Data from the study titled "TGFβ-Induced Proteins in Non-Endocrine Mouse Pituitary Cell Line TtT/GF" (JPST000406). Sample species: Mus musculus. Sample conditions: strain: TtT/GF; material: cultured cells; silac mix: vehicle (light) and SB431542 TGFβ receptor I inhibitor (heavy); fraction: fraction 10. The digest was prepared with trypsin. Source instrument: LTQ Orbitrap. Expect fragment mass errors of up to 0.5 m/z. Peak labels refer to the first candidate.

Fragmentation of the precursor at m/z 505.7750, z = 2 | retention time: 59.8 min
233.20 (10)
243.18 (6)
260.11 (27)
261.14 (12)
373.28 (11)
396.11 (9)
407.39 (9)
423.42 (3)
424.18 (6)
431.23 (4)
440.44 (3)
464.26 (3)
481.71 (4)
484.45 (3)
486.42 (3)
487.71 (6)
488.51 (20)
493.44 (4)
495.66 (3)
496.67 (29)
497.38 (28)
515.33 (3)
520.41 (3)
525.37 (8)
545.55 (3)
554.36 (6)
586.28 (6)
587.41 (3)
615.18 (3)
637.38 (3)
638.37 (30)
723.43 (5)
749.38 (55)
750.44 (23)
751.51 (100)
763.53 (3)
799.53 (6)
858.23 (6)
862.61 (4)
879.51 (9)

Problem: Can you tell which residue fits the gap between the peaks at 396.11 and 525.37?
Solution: The peaks are 129.26 apart, matching glutamate (E) with residue mass 129.04.

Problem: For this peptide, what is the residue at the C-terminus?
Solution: Lysine (K).

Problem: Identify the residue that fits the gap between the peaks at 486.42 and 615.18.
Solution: That is a gap of 128.76, so it matches glutamate (E) (residue mass 129.04).

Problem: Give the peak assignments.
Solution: 396.11 y3 +GWK[+6.0201], 525.37 y4 +E, 638.37 y5 +L, 751.51 y6 +I, 879.51 y7 +Q, 440.44 y7^2, 260.11 b2 +MQ, 373.28 b3 +I, 486.42 b4 +L, 615.18 b5 +E, 858.23 b7 +GW, 862.61 y7-NH3, 243.18 b2-NH3, 496.67 parent-H2O^2

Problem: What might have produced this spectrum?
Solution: MQILEGWK[+6.0201]
ID confidence: firm

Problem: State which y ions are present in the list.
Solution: y3, y4, y5, y6 and y7.

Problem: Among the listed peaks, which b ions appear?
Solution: b2, b3, b4, b5 and b7.